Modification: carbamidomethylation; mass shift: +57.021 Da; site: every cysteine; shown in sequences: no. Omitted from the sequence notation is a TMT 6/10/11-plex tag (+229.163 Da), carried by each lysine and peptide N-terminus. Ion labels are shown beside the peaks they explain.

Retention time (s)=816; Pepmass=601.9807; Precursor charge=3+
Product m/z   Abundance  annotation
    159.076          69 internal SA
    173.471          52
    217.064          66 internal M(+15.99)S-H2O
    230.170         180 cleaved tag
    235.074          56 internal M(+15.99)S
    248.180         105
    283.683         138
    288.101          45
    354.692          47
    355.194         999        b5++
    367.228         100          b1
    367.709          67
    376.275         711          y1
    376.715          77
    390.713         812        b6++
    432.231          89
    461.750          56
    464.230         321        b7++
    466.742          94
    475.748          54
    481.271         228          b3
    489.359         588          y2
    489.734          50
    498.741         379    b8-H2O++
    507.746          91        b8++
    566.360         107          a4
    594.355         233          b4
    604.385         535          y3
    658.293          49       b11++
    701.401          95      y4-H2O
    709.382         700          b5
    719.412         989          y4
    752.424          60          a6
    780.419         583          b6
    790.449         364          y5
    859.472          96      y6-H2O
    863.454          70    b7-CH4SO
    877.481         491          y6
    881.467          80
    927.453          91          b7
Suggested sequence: HGGIDAM(+15.99)SADDLK
Reliability: 99%
Modified residues: oxidation on M7
Cleavages seen: 11 of 12
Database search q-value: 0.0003
From protein: Ribosomal protein (CTHT_0023560, G0S4Z9)
Protein positions: 79-91
Organism: Chaetomium thermophilum
Neutral mass: 1802.920 Da

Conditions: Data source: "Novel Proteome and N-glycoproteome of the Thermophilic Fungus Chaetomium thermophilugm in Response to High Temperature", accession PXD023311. The sample was obtained from Thermochaetoides thermophila. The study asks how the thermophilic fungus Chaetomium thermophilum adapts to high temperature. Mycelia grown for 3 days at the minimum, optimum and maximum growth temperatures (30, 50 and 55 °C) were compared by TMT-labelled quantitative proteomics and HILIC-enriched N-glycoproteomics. Sample details: strain: CGMCC 3.17990; material: mycelium; medium: CCM medium; time: 3 days growth; temperature: 30, 50 and 55 °C mixed in one TMT set; fraction: 6. For digestion, trypsin was used. Instrument = Q Exactive Plus; fragmentation = HCD.